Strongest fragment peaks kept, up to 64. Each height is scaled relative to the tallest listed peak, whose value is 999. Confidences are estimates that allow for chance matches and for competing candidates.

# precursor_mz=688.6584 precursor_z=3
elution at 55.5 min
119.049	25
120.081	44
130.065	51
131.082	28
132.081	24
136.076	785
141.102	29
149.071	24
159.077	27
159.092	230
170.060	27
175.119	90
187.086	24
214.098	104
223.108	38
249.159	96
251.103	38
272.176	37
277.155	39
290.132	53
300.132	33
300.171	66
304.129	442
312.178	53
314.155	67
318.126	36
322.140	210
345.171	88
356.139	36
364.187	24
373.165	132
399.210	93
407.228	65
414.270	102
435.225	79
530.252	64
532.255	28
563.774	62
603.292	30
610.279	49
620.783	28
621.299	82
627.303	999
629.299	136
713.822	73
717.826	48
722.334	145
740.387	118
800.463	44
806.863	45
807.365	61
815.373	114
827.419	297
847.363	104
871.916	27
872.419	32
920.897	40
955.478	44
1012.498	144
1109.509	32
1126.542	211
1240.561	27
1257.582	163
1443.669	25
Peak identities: 131.08 a2 | 136.08 immonium Y | 159.08 b2 | 159.09 immonium W | 175.12 y1 | 223.11 int SY-CO | 249.16 int YL-CO | 251.10 int SY | 272.18 int LW-CO | 277.16 int YL | 290.13 int WM-CO | 300.13 int NGQ | 300.17 int LW | 304.13 b3-H2O | 312.18 y2 | 314.16 y5++ | 318.13 int WM | 322.14 b3 | 345.17 int WW-CO | 356.14 int MSH | 364.19 int SYL | 373.17 int WW | 399.21 y3 | 407.23 a4 | 435.23 b4 | 530.25 y4 | 563.77 y10++ | 603.29 b5-H2O | 610.28 y5-NH3 | 620.78 y11-NH3++ | 621.30 b5 | 627.30 y5 | 629.30 y11++ | 713.82 y12-NH3++ | 722.33 y12++ | 740.39 y6 | 806.86 y13-NH3++ | 807.37 y13-NH3++ isotope | 815.37 y13++ | 827.42 y7 | 871.92 y14++ | 872.42 y14++ isotope | 955.48 y8 | 1012.50 y9 | 1126.54 y10 | 1240.56 y11-NH3 | 1257.58 y11 | 1443.67 y12
Proposed sequence: ASYLWWMNGQSLPMSHR (99%)
Precursor mass error: +1.4 ppm; Share of listed intensity explained: 89%; Bond coverage: 15 of 16; Source protein: Pregnancy-specific beta-1-glycoprotein 8 (PSG8, Q9UQ74); Residues: 176-192

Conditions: Origin (species): Homo sapiens. Fragmentation | HCD.